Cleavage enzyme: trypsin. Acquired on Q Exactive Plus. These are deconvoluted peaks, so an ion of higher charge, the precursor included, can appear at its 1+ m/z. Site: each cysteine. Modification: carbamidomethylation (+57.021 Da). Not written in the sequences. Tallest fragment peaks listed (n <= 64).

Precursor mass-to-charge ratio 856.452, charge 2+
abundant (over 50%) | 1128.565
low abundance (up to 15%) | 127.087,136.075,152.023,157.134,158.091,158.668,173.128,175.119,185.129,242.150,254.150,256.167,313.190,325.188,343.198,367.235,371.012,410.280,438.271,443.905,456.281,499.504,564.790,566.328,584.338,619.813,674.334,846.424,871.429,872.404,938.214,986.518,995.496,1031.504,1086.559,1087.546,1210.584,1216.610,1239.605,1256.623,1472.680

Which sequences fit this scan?
ALASLQPGQATAEAVER (99%)

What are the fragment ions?
157.134 a2
158.091 y1-NH3
175.119 y1
185.129 b2
242.150 internal LQ
256.167 b3
325.188 b4-H2O
343.198 b4
438.271 b5-H2O
456.281 b5
564.790 y11(2+)
566.328 b6-H2O
584.338 b6
619.813 y12-H2O(2+)
846.424 y8
1031.504 y10
1128.565 y11
1239.605 y12-NH3
1256.623 y12